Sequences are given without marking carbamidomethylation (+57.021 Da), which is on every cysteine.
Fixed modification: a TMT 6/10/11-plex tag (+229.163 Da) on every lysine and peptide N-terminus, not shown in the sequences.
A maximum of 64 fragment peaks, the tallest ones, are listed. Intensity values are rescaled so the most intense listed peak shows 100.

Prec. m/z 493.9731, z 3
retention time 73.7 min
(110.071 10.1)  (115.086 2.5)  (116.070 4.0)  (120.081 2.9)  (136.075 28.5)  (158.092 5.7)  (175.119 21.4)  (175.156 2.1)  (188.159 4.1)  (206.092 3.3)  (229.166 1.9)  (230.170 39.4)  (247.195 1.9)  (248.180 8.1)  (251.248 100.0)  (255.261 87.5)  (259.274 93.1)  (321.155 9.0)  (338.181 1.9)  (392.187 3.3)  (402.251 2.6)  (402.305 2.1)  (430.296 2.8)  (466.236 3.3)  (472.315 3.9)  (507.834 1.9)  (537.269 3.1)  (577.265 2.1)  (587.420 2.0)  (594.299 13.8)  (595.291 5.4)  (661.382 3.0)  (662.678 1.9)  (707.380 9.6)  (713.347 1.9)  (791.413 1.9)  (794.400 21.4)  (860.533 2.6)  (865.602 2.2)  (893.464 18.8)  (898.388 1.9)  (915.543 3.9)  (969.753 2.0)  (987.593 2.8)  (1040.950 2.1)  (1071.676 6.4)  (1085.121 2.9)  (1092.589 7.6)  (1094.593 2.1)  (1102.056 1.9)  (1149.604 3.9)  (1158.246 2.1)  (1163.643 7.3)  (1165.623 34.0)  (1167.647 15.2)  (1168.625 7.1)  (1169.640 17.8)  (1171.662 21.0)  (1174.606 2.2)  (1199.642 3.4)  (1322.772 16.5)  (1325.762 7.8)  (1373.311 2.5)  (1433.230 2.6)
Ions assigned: 175.119 (y1+ +R), 338.181 (y2+ +Y), 466.236 (y4+ +GA), 537.269 (y5+ +A), 594.299 (y6+ +G), 707.380 (y7+ +L), 794.400 (y8+ +S), 893.464 (y9+ +V), 587.420 (b1+ +K), 472.315 (b5++), 507.834 (b6++ +A), 1071.676 (b7+ +G), 158.092 (y1-NH3+), 321.155 (y2-NH3+), 392.187 (y3-NH3+), 577.265 (y6-NH3+), 136.075 (Imm-Y), 230.170 (tag ion)
Leading candidate: KVSLGAGAYR
How sure: very strong
PTMs: only the fixed ones | Formula: C61[13C]8H116N16[15N]2O17 | Calculated monoisotopic mass: 1478.8975 Da | Precursor mass error: -0.0 ppm | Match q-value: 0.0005 | Source protein: Aspartate aminotransferase (MGAL_10B071831, A0A8B6G9A0) | Position in protein: 57-66 | Organism: Mytilus galloprovincialis | Order not fixed by the main ion series: none

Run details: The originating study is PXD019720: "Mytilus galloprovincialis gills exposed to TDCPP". Sample source (organism): Mytilus galloprovincialis. Conditions of this sample: run type: fraction series; material: gills; mixed conditions: control, solvent control (acetone) and TDCPP 10 µg/L at 7 and 28 days; extract: high pH reversed-phase peptide fraction; fraction: fraction 8. Digestion: trypsin. Tandem mass spectra were obtained on LTQ Orbitrap Elite.